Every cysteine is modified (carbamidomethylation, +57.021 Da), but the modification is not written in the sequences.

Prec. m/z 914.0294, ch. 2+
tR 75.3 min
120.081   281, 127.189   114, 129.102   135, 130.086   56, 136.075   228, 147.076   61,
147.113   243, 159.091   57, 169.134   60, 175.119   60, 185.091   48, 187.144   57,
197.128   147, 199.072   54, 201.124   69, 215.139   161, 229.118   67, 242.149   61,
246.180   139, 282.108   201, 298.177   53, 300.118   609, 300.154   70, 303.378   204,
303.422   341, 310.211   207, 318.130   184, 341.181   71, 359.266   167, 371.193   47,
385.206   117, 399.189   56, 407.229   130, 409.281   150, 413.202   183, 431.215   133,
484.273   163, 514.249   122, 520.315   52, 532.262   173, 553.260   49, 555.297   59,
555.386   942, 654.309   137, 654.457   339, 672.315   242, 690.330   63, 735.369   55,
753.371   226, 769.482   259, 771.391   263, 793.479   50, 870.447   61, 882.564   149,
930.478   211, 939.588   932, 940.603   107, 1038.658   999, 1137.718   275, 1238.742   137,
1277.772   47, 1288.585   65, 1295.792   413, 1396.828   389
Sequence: DTTLTGTVVGLDVPVLVK
Reliability: 99%
PTMs: none; Theoretical neutral mass: 1826.0401 Da; Explained intensity: 72%; Cleavages seen: 13 of 17; Measured neutral mass: 1826.044 Da
Peaks accounted for:
129.102,y1-H2O
130.086,y1-NH3
147.113,y1
169.134,internal-VP-CO
187.144,internal-TL-CO
197.128,internal-VP
199.072,b2-H2O
201.124,internal-TV
215.139,internal-TL
229.118,internal-LD
246.180,y2
300.118,b3-H2O
310.211,internal-PVL
318.130,b3
359.266,y3
385.206,internal-VGLD
409.281,internal-VPVL
413.202,b4-H2O
431.215,b4
514.249,b5-H2O
532.262,b5
555.386,y5
654.457,y6
672.315,b7-H2O
690.330,b7
769.482,y7
771.391,b8-H2O
870.447,b9-H2O
882.564,y8
939.588,y9
1038.658,y10
1137.718,y11
1277.772,y13-H2O
1295.792,y13
1396.828,y14

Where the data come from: enzyme=trypsin. MS2 fragmentation method: HCD.